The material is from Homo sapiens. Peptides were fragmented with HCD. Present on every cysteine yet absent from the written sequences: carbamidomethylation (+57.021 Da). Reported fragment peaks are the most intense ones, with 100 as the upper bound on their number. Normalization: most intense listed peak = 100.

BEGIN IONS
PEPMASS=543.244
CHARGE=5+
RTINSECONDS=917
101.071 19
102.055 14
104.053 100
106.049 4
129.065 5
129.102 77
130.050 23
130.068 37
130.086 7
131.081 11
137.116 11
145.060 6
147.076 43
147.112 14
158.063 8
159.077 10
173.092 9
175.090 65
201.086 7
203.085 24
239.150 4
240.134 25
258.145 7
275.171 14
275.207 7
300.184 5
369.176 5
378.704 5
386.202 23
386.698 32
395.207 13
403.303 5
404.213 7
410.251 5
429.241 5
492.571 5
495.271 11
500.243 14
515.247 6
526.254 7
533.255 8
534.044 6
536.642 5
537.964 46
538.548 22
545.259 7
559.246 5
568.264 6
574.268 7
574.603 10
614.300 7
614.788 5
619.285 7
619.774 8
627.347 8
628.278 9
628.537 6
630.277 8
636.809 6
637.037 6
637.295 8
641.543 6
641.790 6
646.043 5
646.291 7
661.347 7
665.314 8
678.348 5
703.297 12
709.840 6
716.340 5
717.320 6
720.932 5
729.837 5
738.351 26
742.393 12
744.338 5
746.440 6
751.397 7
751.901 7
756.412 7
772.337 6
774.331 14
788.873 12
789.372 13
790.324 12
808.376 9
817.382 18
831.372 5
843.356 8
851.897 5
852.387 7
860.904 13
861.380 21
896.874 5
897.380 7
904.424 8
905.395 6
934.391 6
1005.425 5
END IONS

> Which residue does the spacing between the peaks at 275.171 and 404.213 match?
That is a gap of 129.042, so it matches glutamate (E) (residue mass 129.043).

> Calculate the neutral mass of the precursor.
Mass (neutral) 2711.184 Da, computed as (m/z − 1.00728) × 5.

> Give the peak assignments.
147.076 y_1
275.171 y_2
404.213 y_3
533.255 y_4
661.347 y_5
395.207 y_6^2
904.424 y_7
709.840 y_11^2
738.351 y_12^2
492.571 y_12^3
788.873 y_13^2
526.254 y_13^3
817.382 y_14^2
545.259 y_14^3
860.904 y_15^2
574.268 y_15^3
808.376 y_22^3
203.085 b_2
129.065 y_1-H2O
130.050 y_1-NH3
258.145 y_2-NH3
386.202 y_3-H2O
515.247 y_4-H2O
386.698 y_6-NH3^2
636.809 y_10-NH3^2
729.837 y_12-NH3^2
851.897 y_15-H2O^2
852.387 y_15-NH3^2
175.090 a_2
131.081 int AS-CO
145.060 int GS
159.077 int AS
101.071 immonium Q
102.055 immonium E
104.053 immonium M
574.603 y_15^3 iso1
789.372 y_13^2 iso1

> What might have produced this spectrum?
MASEREGSGSSGTGEQKEDQKEEKQ, near certain

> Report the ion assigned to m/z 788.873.
m/z 788.873 is y_13^2: the last 13 residues (TGEQKEDQKEEKQ), charge 2+.

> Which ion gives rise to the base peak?
m/z 104.053 is assigned as immonium M, that is, the immonium ion of methionine.

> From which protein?
Stress-70 protein, mitochondrial (HSPA9, P38646), residues 655 to 679.